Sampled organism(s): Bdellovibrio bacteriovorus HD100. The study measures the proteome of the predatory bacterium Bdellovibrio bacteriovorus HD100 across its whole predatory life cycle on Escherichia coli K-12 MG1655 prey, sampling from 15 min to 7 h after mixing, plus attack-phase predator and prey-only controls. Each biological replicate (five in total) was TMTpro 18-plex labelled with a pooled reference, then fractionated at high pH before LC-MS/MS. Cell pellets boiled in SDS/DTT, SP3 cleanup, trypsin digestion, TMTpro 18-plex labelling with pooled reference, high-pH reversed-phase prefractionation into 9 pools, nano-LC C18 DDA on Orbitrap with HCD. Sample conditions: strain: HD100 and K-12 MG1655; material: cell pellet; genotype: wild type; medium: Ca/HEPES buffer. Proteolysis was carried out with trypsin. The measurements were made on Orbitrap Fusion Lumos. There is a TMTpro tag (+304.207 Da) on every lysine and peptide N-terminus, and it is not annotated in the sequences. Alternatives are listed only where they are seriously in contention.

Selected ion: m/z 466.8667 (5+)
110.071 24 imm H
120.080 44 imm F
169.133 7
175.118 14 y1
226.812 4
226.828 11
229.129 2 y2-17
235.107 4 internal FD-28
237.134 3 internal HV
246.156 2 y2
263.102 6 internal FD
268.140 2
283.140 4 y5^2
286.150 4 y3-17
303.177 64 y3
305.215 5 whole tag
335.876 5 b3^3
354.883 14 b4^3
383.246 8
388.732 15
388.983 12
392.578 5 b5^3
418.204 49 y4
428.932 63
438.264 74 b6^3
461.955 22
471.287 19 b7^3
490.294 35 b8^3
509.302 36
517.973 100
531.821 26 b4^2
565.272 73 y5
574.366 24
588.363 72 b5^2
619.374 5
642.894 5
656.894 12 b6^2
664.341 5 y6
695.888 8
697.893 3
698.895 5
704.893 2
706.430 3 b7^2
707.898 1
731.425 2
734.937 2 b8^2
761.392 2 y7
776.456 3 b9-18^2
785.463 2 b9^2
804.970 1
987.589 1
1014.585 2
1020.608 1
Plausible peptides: {"MKHGIHVGTPVFDGAR": "99%"}
Theoretical neutral mass: 2329.2974 Da; Explained intensity: 63%; Bonds covered: 13 of 15; Source protein: DNA-directed RNA polymerase subunit beta (rpoB, Q6MJ09); Taxon: Bdellovibrio bacteriovorus; Residues whose order the peaks leave open: M1-H3